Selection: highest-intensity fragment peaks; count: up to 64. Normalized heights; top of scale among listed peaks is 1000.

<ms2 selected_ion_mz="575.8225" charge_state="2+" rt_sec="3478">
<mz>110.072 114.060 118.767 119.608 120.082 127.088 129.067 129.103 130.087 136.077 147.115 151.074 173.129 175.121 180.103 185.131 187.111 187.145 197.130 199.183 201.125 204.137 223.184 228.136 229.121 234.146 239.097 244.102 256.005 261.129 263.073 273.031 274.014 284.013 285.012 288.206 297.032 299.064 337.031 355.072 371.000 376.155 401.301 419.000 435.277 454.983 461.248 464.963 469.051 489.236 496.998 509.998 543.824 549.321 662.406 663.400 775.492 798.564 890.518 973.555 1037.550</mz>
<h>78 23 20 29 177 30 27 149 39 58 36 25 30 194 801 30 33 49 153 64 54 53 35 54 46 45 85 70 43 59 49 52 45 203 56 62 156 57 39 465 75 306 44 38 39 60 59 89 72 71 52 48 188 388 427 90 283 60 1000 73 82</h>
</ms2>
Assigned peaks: 890.518 is y7, 662.406 is y5, 549.321 is y4, 376.155 is b3, 775.492 is y6, 175.121 is y1, 543.824 is precursor-CH4SO^2, 120.082 is Imm-F, 197.130 is b2-CH4SO, 1037.550 is y8, 973.555 is y8-CH4SO, 288.206 is y2, 261.129 is b2, 201.125 is internal DL-CO, 228.136 is internal IN, 263.073 is internal M[Oxidation]D, 229.121 is internal DL, 435.277 is y3
Top candidate: LM[Oxidation]DLINFLR (99%)
Elemental formula: C52H87N13O14S | Theoretical neutral mass: 1149.6216 Da | Mass error: +7.7 ppm | Explained intensity: 50% | Bond coverage: 8 of 8 | From protein: Exocyst complex component 6 (EXOC6, Q8TAG9) | Species: Homo sapiens | Measured neutral mass: 1149.630 Da | Order taken from the database: none

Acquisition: Origin (species): Homo sapiens. Acquired with HCD fragmentation.